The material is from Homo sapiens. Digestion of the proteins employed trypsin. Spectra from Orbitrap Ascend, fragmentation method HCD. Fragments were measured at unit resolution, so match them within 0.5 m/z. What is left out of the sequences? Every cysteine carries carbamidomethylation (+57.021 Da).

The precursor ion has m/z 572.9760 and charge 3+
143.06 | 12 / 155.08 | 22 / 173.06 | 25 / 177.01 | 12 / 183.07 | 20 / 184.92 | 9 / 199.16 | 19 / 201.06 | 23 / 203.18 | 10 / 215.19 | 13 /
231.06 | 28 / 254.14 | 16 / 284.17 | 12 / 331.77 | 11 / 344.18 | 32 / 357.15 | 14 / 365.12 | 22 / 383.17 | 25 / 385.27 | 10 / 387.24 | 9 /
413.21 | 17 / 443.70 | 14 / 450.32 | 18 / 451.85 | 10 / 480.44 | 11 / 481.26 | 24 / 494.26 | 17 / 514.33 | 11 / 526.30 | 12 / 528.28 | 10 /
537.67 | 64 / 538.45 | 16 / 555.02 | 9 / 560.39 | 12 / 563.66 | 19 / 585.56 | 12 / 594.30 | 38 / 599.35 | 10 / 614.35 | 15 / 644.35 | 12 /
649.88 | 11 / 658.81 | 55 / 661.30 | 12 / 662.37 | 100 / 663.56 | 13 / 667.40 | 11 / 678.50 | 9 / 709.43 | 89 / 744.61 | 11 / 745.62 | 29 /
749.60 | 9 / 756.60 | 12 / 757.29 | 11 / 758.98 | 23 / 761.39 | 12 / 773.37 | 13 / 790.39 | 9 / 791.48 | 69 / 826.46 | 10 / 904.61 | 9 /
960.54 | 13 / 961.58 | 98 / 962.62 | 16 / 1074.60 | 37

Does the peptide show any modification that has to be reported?
Yes, it carries a heavy SILAC label on R13 and a heavy SILAC label on K15.

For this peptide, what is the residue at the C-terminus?
Lysine, i.e. K.

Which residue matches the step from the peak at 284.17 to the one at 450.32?
The peaks are 166.15 apart, matching arginine (R) with a heavy SILAC label with residue mass 166.11.

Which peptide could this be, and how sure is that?
EAVTEILGIEPDR(+10.01)EK(+8.01) [99%]

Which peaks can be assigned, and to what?
y1 155.08, y2 284.17, y3 450.32, y5 662.37, y5++ 331.77, y6 791.48, y7 904.61, y8 961.58, y8++ 481.26, y9 1074.60, y9++ 537.67, y10++ 594.30, y11++ 658.81, y12++ 709.43, y13++ 758.98, b2 201.06, b10++ 528.28, y5-H2O 644.35, b2-H2O 183.07, b4-H2O 383.17, a2 173.06, y5 M+1 663.56, y8 M+1 962.62

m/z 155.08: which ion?
m/z 155.08, ion y1, the last residue (K), charge 1+.